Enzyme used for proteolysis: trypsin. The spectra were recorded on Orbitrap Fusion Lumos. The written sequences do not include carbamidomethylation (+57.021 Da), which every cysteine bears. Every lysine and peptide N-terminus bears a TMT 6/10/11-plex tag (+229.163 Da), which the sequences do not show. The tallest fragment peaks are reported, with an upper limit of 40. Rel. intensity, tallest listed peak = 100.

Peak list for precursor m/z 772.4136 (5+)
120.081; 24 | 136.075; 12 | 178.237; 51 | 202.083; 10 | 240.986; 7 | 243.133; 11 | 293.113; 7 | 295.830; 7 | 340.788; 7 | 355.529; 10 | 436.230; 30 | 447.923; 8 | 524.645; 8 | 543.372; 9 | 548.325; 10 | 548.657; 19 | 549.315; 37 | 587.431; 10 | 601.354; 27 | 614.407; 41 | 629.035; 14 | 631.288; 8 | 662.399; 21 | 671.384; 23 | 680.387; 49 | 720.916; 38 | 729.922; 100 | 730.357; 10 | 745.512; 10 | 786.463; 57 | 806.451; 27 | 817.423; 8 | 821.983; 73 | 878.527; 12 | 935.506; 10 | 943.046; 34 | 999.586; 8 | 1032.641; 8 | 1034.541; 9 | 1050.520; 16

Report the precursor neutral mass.
Neutral mass = 5 × (m/z − 1.00728) = 3857.032 Da.

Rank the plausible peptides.
KPPTFGDASVIALELLNSGYEFDEGSIIFNR
Probability: 99%

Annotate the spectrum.
729.922 b10++; 821.983 b12++; 786.463 b11++; 680.387 b9++; 720.916 b10-H2O++; 549.315 y4; 943.046 b14++; 436.230 y3; 601.354 b7++; 806.451 y7; 120.081 Imm-F; 671.384 b9-H2O++; 662.399 y5; 1050.520 y9; 878.527 b13++; 136.075 Imm-Y; 243.133 internal LE; 587.431 b1; 202.083 internal NS; 999.586 b15++; 293.113 internal YE

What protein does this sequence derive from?
ATP synthase subunit gamma (ATP5F1C, A0ABI7YGW2), residues 159 to 189.

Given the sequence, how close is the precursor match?
Error in ppm: +0.6 (calculated m/z 772.4131).

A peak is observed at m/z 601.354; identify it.
The peak at m/z 601.354 is assigned to b7++, which represents the first 7 residues (KPPTFGD), charge 2+.